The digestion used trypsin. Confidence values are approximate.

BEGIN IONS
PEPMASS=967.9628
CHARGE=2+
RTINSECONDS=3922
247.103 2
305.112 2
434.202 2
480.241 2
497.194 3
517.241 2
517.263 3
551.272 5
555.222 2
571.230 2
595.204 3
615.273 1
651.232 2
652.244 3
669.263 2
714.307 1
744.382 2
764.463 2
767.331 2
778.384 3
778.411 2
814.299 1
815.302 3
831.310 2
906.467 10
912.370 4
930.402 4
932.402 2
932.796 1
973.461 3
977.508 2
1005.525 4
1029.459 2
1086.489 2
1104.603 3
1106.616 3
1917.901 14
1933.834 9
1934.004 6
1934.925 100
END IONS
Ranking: {"YGFEGNYVVGANIAGFEK": 0.90}
PTMs: none; Calculated mass: 1933.9210 Da; Mass error: -5.2 ppm; Intensity explained: 63%; Bond coverage: 8 of 17; Observed mass: 1933.911 Da
Annotation: y4 (480.241) | y5 (551.272) | y7 (778.411) | y9 (906.467) | y10 (1005.525) | y11 (1104.603) | b4 (497.194) | b8 (930.402) | b9 (1029.459) | b10 (1086.489) | b6-NH3 (651.232) | b7-NH3 (814.299) | precursor (1934.925)